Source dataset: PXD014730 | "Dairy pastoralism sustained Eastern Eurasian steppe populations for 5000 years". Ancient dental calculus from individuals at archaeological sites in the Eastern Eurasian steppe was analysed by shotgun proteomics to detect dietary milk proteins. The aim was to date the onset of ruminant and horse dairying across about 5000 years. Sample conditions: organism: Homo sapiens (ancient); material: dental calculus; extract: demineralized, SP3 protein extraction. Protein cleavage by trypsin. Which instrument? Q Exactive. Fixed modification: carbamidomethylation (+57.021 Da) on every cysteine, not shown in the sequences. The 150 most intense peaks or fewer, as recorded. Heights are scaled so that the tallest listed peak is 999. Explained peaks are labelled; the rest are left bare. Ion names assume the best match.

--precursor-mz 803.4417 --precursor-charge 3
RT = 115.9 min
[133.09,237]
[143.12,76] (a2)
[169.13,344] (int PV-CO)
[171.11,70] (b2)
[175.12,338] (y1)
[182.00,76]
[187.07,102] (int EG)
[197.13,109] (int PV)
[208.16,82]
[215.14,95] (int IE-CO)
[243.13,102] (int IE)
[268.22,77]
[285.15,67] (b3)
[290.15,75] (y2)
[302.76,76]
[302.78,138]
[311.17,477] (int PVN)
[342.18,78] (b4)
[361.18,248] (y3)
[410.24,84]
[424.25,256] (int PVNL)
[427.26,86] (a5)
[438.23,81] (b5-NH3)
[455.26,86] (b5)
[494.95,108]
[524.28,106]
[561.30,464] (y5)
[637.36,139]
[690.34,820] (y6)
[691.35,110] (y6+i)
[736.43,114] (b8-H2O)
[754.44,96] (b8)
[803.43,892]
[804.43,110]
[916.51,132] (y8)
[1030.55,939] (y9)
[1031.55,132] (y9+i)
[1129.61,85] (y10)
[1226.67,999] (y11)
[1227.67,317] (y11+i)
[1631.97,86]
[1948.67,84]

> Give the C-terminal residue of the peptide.
It is arginine (R).

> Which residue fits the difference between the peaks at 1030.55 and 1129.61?
Spacing 99.06 -> valine (V), residue mass 99.07.

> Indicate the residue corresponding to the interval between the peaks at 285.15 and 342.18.
The distance between the peaks is 57.03, which fits the residue mass of glycine (G), 57.02.

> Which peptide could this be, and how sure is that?
VANGIVSIIEGEPVNLIESLADR (secure, 99%)

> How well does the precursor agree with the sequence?
Calculated m/z: 803.4392; error: +3.1 ppm.